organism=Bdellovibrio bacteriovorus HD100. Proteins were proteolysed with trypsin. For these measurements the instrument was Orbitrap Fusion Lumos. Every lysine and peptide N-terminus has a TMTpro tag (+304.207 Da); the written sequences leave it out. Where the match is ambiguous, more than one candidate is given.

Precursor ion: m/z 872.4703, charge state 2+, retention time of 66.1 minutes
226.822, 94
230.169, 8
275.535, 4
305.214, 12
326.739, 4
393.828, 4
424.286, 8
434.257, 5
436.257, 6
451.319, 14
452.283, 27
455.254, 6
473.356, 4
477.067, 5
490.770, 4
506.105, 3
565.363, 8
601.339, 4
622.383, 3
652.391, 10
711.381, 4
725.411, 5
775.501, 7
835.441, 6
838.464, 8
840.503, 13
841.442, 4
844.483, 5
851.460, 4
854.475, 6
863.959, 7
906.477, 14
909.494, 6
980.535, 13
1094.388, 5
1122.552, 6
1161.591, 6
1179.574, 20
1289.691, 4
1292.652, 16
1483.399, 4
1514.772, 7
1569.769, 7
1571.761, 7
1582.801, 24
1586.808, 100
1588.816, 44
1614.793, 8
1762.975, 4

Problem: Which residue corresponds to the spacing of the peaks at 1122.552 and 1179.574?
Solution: Gap: 57.022 | Match: glycine (G) | Residue mass: 57.021

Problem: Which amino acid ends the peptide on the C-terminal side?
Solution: Arginine (R).

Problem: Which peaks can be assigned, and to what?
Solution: 601.339 y5 | 835.441 y7 +AY | 906.477 y8 +A | 1122.552 y10 +SE | 1179.574 y11 +G | 1292.652 y12 +I | 452.283 b1 +F | 565.363 b2 +I | 622.383 b3 +G | 838.464 b5 +SE | 909.494 b6 +A | 980.535 b7 +A | 424.286 a1 | 863.959 prec-NH3²⁺ | 305.214 whole tag

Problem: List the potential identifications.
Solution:
- FIGSEAAYAQNIR, 0.99

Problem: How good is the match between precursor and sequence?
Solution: The m/z should be 872.4711 in theory, so the error is -0.9 ppm.

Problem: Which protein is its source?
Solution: Serine protease, subtilase family (Bd1444, Q6MN19), residues 169 to 181.

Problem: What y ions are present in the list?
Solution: y5, y7, y8, y10, y11 and y12.